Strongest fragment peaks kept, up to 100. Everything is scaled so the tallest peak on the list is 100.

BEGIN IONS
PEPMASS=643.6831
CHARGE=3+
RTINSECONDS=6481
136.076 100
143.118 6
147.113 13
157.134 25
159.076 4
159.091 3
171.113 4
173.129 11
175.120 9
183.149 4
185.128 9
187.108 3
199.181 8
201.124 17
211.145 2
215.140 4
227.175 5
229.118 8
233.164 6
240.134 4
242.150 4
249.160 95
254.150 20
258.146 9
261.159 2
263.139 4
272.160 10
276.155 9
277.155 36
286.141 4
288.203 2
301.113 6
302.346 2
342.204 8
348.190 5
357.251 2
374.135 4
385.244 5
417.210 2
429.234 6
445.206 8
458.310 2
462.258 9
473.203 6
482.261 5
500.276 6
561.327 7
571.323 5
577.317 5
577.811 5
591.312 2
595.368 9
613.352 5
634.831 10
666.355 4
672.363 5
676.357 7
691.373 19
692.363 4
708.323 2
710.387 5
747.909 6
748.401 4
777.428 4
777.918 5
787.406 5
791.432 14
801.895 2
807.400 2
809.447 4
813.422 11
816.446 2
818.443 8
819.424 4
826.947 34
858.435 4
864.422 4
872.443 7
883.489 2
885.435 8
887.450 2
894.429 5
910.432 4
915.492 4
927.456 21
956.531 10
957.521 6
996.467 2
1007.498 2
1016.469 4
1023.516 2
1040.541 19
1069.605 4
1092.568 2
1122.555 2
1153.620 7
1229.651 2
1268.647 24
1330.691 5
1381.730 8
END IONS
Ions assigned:
mz,ion
147.113,y1
276.155,y2
462.258,y4
561.327,y5
676.357,y6
813.422,y7
927.456,y8
1040.541,y9
1153.620,y10
577.317,y10 2+
1268.647,y11
634.831,y11 2+
1381.730,y12
691.373,y12 2+
747.909,y13 2+
791.432,y14 2+
826.947,y15 2+
883.489,y16 2+
277.155,b2
348.190,b3
777.918,b14 2+
258.146,y2-H2O
272.160,y5-H2O 2+
910.432,y8-NH3
1023.516,y9-NH3
417.210,b4-H2O
818.443,b15-H2O 2+
249.160,a2
157.134,int(LA-CO)
159.076,int(AS)
173.129,int(SI-CO)
185.128,int(LA)
187.108,int(VS)
199.181,int(II-CO)
201.124,int(SI)
227.175,int(II)
229.118,int(ID)
342.204,int(IID)
385.244,int(LASI)
429.234,int(SIID)
136.076,immonium Y
Candidates:
1. YLASIIDIINHDVSVEK, probability 99%
Molecular formula: C87H141N21O28; Theoretical neutral mass: 1928.0255 Da; Backbone bonds with an ion: 16 of 16; Observed mass: 1928.027 Da; Order not fixed by the main ion series: none

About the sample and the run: The proteins underwent trypsin digestion.